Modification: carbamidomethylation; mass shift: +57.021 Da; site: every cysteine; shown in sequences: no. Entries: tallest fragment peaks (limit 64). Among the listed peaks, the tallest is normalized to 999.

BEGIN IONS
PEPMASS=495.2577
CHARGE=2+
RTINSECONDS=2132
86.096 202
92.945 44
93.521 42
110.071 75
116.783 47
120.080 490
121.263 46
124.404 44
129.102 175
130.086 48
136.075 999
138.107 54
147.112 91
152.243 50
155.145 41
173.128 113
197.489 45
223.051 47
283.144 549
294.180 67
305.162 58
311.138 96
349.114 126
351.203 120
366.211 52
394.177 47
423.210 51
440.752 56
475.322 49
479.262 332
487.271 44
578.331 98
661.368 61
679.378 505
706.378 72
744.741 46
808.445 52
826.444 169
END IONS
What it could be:
1) YFTVGAGFK (0.99)
PTMs: none
Elemental formula: C49H68N10O12
Mass error: -1.0 ppm
Matched intensity: 73%
Bonds covered: 7 of 8
Fragment assignments:
ion	m/z
y1	147.112
y2	294.180
y3	351.203
y5	479.262
y6	578.331
y7	679.378
y8	826.444
b2	311.138
y1-H2O	129.102
y1-NH3	130.086
y7-H2O	661.368
b3-H2O	394.177
a2	283.144
immonium F	120.080
immonium Y	136.075

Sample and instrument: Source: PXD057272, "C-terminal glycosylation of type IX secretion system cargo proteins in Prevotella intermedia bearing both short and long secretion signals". In terms of species, the sample is from Prevotella intermedia ATCC 25611 = DSM 20706. Sample conditions: strain: ATCC 25611; medium: brain-heart infusion and tryptic soy broth with hemin, vitamin K and cysteine; time: 24 h growth. The peptides result from digestion with trypsin. Mass spectrometer used: Orbitrap Fusion Lumos.